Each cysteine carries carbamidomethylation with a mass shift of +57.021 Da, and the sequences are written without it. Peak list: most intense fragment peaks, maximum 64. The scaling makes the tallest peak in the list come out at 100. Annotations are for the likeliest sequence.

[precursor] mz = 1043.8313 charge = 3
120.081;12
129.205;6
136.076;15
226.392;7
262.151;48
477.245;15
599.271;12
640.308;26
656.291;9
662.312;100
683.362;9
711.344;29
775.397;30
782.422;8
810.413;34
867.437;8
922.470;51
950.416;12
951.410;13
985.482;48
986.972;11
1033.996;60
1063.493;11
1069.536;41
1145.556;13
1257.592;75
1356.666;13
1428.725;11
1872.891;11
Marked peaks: 262.151 = y2, 662.312 = y6, 775.397 = y7, 922.470 = y8, 1069.536 = y9, 1356.666 = y12, 985.482 = y18++, 1033.996 = y19++, 950.416 = b9, 1063.493 = b10, 1257.592 = b12, 1872.891 = b18, 599.271 = b6-H2O, 656.291 = b7-H2O, 477.245 = internal PPPGQ, 640.308 = internal PPPGQY, 120.081 = immonium F, 136.076 = immonium Y
Sequences that fit:
#1 EVTSEAGFEIPPPGQYAVGMFFLPTSDSR [90%]
Modifications: none
Calculated mass: 3128.4801 Da
Cleavages seen: 11 of 28
Source protein: glutamate synthase (NADH) (LOC101254281, A0A3Q7FKX4)
Position in protein: 174-202
Species: Solanum lycopersicum
Neutral mass: 3128.472 Da
Order not fixed by the main ion series: E1-E9, P13-A17, G19-M20, P24-D27, S28-R29

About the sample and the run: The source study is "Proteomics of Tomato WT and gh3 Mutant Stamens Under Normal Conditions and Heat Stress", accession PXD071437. Species: Solanum lycopersicum. Sample conditions: strain: Micro-Tom; material: stamens from 10 mm floral buds. The peptides come from proteins digested with trypsin. Measurements were performed with Q Exactive as the instrument.